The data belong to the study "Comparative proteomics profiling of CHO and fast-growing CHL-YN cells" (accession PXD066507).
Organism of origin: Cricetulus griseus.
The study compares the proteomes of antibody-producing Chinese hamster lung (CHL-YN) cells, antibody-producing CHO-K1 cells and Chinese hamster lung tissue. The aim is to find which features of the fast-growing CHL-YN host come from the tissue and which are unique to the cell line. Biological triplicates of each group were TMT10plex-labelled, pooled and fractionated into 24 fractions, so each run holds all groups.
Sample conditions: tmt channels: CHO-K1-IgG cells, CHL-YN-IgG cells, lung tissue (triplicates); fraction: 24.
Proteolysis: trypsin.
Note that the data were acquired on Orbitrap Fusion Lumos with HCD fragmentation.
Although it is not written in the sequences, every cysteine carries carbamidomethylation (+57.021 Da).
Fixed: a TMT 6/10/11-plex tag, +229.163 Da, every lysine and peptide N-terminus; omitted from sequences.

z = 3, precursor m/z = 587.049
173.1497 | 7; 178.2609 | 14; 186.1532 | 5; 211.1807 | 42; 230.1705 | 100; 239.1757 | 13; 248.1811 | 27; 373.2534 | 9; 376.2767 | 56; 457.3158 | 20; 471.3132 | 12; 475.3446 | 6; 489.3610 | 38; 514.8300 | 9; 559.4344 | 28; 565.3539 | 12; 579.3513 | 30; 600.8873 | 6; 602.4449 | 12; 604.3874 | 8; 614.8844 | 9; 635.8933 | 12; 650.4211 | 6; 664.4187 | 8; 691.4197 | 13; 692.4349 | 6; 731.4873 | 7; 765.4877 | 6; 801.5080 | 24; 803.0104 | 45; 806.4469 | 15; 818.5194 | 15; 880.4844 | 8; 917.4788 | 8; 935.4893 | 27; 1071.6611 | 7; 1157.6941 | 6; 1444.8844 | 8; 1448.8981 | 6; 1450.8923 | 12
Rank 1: TKGPVSELLK (99%)
Mods: only the fixed ones | Intensity explained: 45% | Bonds covered: 7 of 9 | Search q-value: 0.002 | From protein: Cathepsin D (Ctsd, G3I4W7) | Protein's organism: Cricetulus griseus | Precursor neutral mass: 1758.125 Da | Cleavage: one end was not made by the enzyme | Stretches of unproven order: T1-K2, P4-V5
Ions assigned:
173.1497 | 7 [none]; 178.2609 | 14 [none]; 186.1532 | 5 [none]; 211.1807 | 42 [none]; 230.1705 | 100 [tag ion]; 239.1757 | 13 [none]; 248.1811 | 27 [none]; 373.2534 | 9 [b3^2]; 376.2767 | 56 [y1]; 457.3158 | 20 [none]; 471.3132 | 12 [b5^2]; 475.3446 | 6 [none]; 489.3610 | 38 [y2]; 514.8300 | 9 [b6^2]; 559.4344 | 28 [none]; 565.3539 | 12 [none]; 579.3513 | 30 [b7^2]; 600.8873 | 6 [none]; 602.4449 | 12 [y3]; 604.3874 | 8 [none]; 614.8844 | 9 [none]; 635.8933 | 12 [b8^2]; 650.4211 | 6 [none]; 664.4187 | 8 [none]; 691.4197 | 13 [none]; 692.4349 | 6 [b9^2]; 731.4873 | 7 [y4]; 765.4877 | 6 [none]; 801.5080 | 24 [none]; 803.0104 | 45 [none]; 806.4469 | 15 [none]; 818.5194 | 15 [y5]; 880.4844 | 8 [none]; 917.4788 | 8 [none]; 935.4893 | 27 [none]; 1071.6611 | 7 [y8]; 1157.6941 | 6 [b7]; 1444.8844 | 8 [none]; 1448.8981 | 6 [none]; 1450.8923 | 12 [none]